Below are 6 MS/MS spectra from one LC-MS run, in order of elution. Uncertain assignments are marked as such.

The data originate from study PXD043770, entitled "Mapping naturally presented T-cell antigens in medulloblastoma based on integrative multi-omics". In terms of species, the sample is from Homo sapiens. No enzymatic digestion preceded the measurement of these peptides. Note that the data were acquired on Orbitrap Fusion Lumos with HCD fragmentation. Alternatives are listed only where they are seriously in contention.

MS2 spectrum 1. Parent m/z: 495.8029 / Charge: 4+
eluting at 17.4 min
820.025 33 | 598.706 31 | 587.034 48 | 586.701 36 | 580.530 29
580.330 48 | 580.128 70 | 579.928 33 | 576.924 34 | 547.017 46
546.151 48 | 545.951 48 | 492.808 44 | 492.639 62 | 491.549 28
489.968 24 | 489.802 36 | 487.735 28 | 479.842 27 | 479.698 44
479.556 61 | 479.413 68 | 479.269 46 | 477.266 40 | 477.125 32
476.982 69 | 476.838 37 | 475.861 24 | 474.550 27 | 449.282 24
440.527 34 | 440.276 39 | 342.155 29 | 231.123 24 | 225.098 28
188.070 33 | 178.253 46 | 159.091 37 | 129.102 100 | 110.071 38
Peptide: ARGPKKHLKRVAAPKHW [possible, 60%]
Peak annotations:
y2	342.155
b15++	820.025
b15+++	547.017
precursor-NH3++++	491.549
imm. H	110.071
imm. W	159.091

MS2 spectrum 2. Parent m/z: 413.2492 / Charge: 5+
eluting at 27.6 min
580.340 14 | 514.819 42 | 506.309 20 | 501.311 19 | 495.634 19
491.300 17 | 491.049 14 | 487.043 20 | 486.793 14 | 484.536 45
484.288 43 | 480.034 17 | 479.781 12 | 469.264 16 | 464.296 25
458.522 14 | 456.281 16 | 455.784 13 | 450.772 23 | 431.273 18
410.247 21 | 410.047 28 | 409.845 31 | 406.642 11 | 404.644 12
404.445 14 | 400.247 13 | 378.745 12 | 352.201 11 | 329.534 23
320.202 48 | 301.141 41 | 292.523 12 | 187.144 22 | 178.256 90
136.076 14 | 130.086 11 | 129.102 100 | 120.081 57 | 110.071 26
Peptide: TIRTRKFMTNRLLQRK [probable, 90%]
Modifications: none; Calculated mass: 2061.2106 Da; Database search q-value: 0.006; Protein's organism: Homo sapiens; Residues the ladder does not order: T1-K6, N10-R11, Q14-K16
Peak annotations:
y3	431.273
y7++	464.296
y8++	514.819
y9++	580.340
b6++	378.745
b11+++	469.264
y1-H2O	129.102
y1-NH3	130.086
y7-NH3++	455.784
y8-NH3++	506.309
a2	187.144
precursor-NH3^5	409.845
imm. F	120.081
precursor-NH3^5 M+1	410.047
precursor-NH3^5 M+2	410.247

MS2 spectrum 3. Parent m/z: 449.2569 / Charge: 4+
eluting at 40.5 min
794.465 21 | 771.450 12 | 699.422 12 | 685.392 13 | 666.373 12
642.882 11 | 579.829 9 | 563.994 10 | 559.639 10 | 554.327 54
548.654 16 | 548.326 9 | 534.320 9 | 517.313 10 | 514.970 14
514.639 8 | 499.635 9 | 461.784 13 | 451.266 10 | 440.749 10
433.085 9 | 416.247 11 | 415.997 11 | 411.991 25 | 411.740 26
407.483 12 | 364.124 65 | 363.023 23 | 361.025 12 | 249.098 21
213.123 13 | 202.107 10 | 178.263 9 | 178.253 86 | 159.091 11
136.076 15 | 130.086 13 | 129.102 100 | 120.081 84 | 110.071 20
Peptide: KRFSFKKSFKLSGFS [probable, 90%]
Modifications: none; Calculated mass: 1792.9988 Da; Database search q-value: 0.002; Protein's organism: Homo sapiens; Residues the ladder does not order: K1-F5, S8-K10, S12-G13, F14-S15
Peak annotations:
b5	666.373
b6	794.465
b7++	461.784
b10++	642.882
b11++	699.422
b13++	771.450
b13+++	514.639
imm. F	120.081
b13+++ M+1	514.970

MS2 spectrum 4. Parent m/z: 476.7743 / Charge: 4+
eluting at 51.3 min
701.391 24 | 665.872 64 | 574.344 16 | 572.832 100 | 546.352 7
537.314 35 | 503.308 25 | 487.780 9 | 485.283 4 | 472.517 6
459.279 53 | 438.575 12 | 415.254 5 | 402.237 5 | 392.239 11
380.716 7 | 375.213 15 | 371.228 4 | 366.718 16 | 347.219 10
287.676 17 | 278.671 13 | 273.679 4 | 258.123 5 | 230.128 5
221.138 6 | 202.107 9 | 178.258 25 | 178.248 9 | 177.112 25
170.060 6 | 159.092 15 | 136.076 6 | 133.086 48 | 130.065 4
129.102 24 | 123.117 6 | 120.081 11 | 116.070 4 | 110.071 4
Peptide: RAFKAWAVARLSQRFP [probable, 90%]
Modifications: none; Calculated mass: 1903.0693 Da; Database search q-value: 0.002; Protein's organism: Homo sapiens; Residues the ladder does not order: R1-F3, A9-F15
Peak annotations:
y1	116.070
y8++	487.780
y9++	537.314
y10++	572.832
y11++	665.872
y12++	701.391
b3	375.213
b4	503.308
b5	574.344
b5++	287.676
b6++	380.716
b5-H2O++	278.671
a3	347.219
a5	546.352
precursor-NH3++++	472.517
int(AW-CO)	230.128
int(AW)	258.123
int(RLSQ)	485.283
imm. F	120.081
imm. W	159.092

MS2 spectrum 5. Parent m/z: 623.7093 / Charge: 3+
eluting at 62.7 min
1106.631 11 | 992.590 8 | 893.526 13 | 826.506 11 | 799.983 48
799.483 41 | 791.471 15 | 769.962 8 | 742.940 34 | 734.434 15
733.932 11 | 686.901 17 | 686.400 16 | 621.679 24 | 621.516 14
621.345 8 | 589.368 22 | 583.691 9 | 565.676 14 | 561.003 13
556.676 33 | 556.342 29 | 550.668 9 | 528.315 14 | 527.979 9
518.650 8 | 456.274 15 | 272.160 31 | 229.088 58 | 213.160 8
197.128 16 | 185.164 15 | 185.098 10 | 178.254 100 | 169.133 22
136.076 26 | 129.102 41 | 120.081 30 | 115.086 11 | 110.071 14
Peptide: VLYRIFTVNHKLLPVG [probable, 90%]
Modifications: none; Calculated mass: 1868.1036 Da; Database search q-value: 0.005; Protein's organism: Homo sapiens; Residues the ladder does not order: V1-L2, Y3-T7, H10-K11, P14-G16
Peak annotations:
y3	272.160
b2	213.160
b7	893.526
b8	992.590
b9	1106.631
b11++	686.400
b12++	742.940
b13++	799.483
b12-H2O++	733.932
b12-NH3++	734.434
a2	185.164
imm. H	110.071
imm. F	120.081
imm. Y	136.076
b11++ M+1	686.901
b13++ M+1	799.983

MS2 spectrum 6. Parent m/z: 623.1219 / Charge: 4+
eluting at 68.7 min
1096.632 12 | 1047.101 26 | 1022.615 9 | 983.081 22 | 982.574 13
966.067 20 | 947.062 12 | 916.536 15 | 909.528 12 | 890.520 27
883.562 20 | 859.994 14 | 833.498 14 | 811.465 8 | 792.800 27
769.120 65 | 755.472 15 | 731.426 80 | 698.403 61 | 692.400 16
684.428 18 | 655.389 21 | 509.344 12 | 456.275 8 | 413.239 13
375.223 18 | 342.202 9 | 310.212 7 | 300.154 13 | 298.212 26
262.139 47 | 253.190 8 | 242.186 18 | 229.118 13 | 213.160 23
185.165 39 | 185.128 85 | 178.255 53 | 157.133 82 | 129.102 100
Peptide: LAIVEALNGKEVAAQVKAPLVLKD [confident, 99%]
Modifications: none; Calculated mass: 2488.4629 Da; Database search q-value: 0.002; Protein's organism: Homo sapiens; Residues the ladder does not order: G9-V16, P19-V21, K23-D24
Peak annotations:
y2	262.139
y3	375.223
y6	684.428
y7	755.472
y8	883.562
y16++	833.498
y17++	890.520
y18++	947.062
y19++	982.574
y19+++	655.389
y20++	1047.101
y20+++	698.403
y21++	1096.632
y21+++	731.426
y22+++	769.120
y23+++	792.800
b2	185.128
b3	298.212
a2	157.133
int(IV-CO)	185.165
int(IV)	213.160
int(VE)	229.118
int(LK)	242.186
int(VEA)	300.154
int(PLV)	310.212
int(IVE)	342.202
int(AIVE)	413.239
y19++ M+1	983.081